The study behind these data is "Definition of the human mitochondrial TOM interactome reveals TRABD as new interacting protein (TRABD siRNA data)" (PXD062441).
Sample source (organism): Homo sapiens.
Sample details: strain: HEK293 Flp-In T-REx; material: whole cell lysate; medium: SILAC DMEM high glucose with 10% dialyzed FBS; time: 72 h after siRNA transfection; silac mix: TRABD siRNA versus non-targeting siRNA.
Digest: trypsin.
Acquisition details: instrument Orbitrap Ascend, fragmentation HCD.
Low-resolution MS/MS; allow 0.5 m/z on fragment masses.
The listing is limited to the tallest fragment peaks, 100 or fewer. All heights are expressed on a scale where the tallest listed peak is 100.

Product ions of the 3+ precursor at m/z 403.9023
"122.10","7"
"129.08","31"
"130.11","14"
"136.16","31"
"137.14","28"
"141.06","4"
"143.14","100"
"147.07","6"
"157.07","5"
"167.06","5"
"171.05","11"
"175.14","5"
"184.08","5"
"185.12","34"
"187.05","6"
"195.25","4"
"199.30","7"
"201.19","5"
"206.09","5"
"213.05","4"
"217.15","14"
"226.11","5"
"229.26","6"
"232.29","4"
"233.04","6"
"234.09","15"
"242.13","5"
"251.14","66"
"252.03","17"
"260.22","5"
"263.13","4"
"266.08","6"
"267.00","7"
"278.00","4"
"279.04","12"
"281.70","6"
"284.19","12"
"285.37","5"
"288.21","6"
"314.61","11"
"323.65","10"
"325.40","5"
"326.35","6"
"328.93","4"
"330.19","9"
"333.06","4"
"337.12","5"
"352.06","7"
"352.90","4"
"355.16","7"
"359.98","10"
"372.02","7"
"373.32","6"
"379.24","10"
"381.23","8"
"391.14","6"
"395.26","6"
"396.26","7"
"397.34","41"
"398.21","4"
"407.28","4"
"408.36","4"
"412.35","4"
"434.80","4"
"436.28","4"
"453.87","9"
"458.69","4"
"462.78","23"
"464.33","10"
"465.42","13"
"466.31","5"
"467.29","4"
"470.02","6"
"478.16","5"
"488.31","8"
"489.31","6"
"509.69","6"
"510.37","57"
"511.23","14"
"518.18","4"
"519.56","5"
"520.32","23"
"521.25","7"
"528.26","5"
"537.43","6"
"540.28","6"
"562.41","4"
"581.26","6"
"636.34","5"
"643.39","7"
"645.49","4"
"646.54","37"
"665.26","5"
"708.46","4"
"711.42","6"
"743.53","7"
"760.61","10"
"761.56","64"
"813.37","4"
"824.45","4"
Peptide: GIDYDK(+8)LIVR(+10)
Assignment confidence: very strong, 99%
Mods: a heavy SILAC label on K6 and a heavy SILAC label on R10; Theoretical neutral mass: 1208.6884 Da; Precursor mass error: -2.7 ppm; Explained intensity: 44%; Bonds covered: 8 of 9; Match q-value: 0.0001; Source protein: Tryptophan--tRNA ligase, cytoplasmic (WARS1, P23381); Location: 97-106; Order not shown by the fragments: G1-I2
Fragment matches: immonium Y 136.16, a2 143.14, b2 171.05, y1 185.12, y2 284.19, y5^2+ 323.65, y3-H2O or y9-H2O^3+ 379.24, y6^2+ 381.23, y3 397.34, y3 iso1 398.21, y7-H2O^2+ 453.87, y7^2+ 462.78, y4 510.37, y4 iso1 511.23, y8^2+ 520.32, y5 646.54, y6 761.56, b7 813.37